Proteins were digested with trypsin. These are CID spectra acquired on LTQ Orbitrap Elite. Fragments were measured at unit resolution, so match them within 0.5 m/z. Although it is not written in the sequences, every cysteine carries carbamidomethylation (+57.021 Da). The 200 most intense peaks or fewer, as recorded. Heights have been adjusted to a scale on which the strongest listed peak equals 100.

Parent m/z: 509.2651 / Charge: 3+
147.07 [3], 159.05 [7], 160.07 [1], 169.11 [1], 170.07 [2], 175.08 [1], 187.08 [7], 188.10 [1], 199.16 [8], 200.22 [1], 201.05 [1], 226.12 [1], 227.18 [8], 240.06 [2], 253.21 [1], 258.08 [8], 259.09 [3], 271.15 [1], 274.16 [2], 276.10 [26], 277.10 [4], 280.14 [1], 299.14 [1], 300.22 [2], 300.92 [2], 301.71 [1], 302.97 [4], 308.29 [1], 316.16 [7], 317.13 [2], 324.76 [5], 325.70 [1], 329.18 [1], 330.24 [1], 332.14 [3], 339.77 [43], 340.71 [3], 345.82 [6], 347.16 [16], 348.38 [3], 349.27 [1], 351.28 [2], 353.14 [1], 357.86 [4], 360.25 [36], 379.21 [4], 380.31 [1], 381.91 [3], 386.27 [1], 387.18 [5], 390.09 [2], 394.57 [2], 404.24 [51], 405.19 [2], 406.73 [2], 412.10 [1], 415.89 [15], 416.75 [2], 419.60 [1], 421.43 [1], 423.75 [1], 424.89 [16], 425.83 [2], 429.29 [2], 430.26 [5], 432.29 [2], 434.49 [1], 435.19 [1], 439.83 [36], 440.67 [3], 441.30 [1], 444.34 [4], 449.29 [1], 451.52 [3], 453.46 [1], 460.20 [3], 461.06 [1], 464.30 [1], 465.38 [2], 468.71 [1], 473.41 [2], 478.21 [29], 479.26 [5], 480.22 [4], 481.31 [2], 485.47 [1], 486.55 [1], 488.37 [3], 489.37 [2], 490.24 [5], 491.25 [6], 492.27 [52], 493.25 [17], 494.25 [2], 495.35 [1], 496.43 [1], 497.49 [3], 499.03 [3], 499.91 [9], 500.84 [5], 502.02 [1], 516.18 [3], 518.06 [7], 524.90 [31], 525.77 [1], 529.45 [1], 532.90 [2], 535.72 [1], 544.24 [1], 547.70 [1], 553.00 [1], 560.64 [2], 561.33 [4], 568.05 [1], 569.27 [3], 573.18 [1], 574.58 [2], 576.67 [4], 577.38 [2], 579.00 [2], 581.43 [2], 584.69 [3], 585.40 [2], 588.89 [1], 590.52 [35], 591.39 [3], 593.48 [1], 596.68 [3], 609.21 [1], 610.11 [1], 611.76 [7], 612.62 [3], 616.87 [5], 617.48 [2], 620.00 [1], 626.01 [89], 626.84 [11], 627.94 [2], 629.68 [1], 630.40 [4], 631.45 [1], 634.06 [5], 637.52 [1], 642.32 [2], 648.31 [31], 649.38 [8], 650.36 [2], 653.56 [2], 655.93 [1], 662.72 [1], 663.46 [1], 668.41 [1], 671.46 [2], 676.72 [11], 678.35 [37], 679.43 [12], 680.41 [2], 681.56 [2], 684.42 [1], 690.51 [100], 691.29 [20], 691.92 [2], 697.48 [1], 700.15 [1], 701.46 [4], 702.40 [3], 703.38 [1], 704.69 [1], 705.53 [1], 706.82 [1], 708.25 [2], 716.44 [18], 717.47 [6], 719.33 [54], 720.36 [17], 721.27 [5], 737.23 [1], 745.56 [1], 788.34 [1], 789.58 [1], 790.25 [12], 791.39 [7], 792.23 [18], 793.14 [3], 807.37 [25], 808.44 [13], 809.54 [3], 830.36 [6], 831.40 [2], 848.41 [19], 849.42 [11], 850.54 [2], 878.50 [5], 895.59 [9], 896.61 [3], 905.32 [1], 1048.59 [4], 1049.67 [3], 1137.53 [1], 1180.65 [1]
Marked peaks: {"147.07": "y1 +K", "276.10": "y2 +E", "347.16": "y3 +A", "478.21": "y4 +M", "648.31": "y5 +K(+42.01)", "719.33": "y6 +A", "360.25": "y6²⁺", "848.41": "y7 +E", "424.89": "y7²⁺", "379.21": "b4", "492.27": "b5 +L", "678.35": "b6 +W", "339.77": "b6²⁺", "807.37": "b7 +E", "404.24": "b7²⁺", "878.50": "b8 +A", "439.83": "b8²⁺", "1048.59": "b9 +K(+42.01)", "524.90": "b9²⁺", "590.52": "b10²⁺ +M", "626.01": "b11²⁺ +A", "690.51": "b12²⁺ +E", "258.08": "y2-H2O", "460.20": "y4-H2O", "415.89": "y7-H2O²⁺", "159.05": "imm(W)", "380.31": "b4 iso1", "461.06": "y4-H2O iso1", "479.26": "y4 iso1", "493.25": "b5 iso1", "649.38": "y5 iso1", "679.43": "b6 iso1", "720.36": "y6 iso1", "808.44": "b7 iso1", "849.42": "y7 iso1", "1049.67": "b9 iso1"}
Candidate sequences:
1. HGLALWEAK(+42.01)MAEK (confidence 99%)
PTMs: acetylation on K9; Formula: C69H108N18O19S; Monoisotopic mass: 1524.7759 Da; Intensity explained: 65%; Backbone bonds with an ion: 9 of 12; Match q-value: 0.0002; Neutral mass: 1524.773 Da